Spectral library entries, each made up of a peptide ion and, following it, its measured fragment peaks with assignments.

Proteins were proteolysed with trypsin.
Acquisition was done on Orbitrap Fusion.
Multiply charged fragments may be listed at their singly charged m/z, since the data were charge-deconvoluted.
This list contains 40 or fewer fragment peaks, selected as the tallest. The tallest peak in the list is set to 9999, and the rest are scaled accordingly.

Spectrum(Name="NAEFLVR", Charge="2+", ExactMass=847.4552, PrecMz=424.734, ions={110.072: 3350, 120.081: (7234, "immonium F"), 129.103: 1175, 134.045: 5269, 136.076: 9999, 141.066: 1316, 143.118: 989, 149.023: 1046, 157.133: 902, 158.092: (3377, "a2"), 169.061: (801, "b2-17"), 169.133: 748, 171.113: 747, 175.119: (2744, "y1"), 185.092: 2255, 186.087: (988, "b2"), 197.128: 1202, 205.082: 2336, 213.087: 1068, 220.926: 876, 221.961: 5917, 239.971: 2118, 257.139: 3703, 266.958: 1021, 272.172: 2713, 274.186: (906, "y2"), 278.024: 3092, 285.135: 8415, 387.269: (1011, "y3"), 475.294: 1589, 481.257: 4074, 489.278: 5015, 534.340: (2877, "y4"), 616.327: 1004, 636.347: 3332, 644.319: 886, 663.381: (2943, "y5"), 677.416: 1011, 744.401: 1234, 813.402: 1636})
Match probability: 0.99

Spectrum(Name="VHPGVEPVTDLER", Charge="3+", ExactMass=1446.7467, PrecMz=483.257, ions={110.072: (3842, "immonium H"), 120.081: 9169, 129.102: 3423, 136.076: 6767, 147.112: 1666, 157.853: 1476, 160.043: 2702, 169.135: 1317, 175.119: (4443, "y1"), 178.053: 2607, 185.165: 1440, 199.181: 2475, 220.109: 2198, 220.420: 8105, 227.173: 1584, 233.164: 2541, 237.134: (4497, "b2"), 294.684: 1551, 313.037: 1366, 383.193: (2798, "int(PGVE)"), 417.244: (5097, "y3"), 438.274: 1362, 490.280: (1714, "b5"), 532.274: (1954, "y4"), 545.408: 1711, 619.321: (5610, "b6"), 633.319: (9999, "y5"), 705.334: 4394, 738.372: 4633, 829.434: (1676, "y7")})
Match probability: 0.99

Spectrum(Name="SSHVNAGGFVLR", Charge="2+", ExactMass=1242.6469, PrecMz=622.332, ions={101.071: 1133, 102.055: 1640, 110.072: (7104, "immonium H"), 129.102: 3027, 136.075: 2541, 147.113: 1483, 159.077: 2934, 160.042: 2085, 169.133: 1230, 171.149: 1899, 173.128: 1139, 175.119: (3059, "y1"), 176.020: 1694, 178.053: 5165, 183.149: 989, 199.144: 1052, 201.123: 1021, 209.140: (1315, "int(HV-28)"), 210.026: 2661, 217.137: 1027, 237.134: (1535, "int(HV)"), 260.040: 2019, 264.109: 1212, 276.110: 1825, 294.122: (2279, "b3-18"), 312.130: (9662, "b3"), 341.184: 1075, 411.198: (1102, "b4"), 597.252: 1061, 648.378: (2302, "y6"), 717.348: 981, 719.422: (2250, "y7"), 746.352: 1133, 758.337: 1078, 788.392: 4370, 833.461: (9999, "y8"), 887.456: 2131, 932.527: (5551, "y9"), 956.443: (1882, "b10"), 988.496: 1178})
Match probability: 0.99